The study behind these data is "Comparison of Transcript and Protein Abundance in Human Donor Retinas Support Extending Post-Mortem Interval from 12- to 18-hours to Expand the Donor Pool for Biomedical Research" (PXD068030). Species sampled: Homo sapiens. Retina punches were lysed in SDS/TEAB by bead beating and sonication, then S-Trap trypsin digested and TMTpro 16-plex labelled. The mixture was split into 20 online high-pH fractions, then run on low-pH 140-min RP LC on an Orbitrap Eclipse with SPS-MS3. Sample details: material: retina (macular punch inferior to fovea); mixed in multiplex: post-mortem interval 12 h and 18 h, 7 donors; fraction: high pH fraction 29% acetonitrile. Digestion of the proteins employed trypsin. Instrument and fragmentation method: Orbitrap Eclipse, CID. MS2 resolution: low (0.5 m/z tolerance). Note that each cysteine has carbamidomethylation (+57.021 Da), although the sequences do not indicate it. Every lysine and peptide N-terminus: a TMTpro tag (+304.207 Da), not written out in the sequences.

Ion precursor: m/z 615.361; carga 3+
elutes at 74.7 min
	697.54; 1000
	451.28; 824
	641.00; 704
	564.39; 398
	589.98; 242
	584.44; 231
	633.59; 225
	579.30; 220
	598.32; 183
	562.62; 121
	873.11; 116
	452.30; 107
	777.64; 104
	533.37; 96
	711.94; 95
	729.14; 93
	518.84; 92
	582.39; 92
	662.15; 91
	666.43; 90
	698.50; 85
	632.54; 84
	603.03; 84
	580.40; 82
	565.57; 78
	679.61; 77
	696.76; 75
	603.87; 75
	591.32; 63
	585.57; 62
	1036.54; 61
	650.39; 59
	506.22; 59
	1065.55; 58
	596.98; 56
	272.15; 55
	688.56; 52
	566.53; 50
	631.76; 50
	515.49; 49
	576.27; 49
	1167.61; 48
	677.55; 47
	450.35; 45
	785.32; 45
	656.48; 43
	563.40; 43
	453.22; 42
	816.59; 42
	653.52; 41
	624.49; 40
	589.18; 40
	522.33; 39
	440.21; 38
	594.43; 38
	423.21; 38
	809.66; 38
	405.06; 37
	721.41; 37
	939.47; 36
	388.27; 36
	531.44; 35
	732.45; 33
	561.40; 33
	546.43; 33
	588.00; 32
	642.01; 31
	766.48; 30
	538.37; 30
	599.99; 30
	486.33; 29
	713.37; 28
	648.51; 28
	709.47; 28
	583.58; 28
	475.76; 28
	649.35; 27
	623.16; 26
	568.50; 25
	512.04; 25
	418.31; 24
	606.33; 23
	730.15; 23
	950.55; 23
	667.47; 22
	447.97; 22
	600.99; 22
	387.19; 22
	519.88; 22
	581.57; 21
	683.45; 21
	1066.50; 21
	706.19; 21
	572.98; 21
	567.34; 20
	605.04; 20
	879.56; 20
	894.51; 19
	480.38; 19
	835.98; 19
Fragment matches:
- b9 2+, 697.54
- y1, 451.28
- b8 2+, 641.00
- y2, 564.39
- b7 2+, 584.44
- y2 13C, 565.57
- b7, 1167.61
- y3, 677.55
Candidate peptides:
#1 FQHPSHELLK 99%
Formula: C73[13C]14H136N18[15N]4O21
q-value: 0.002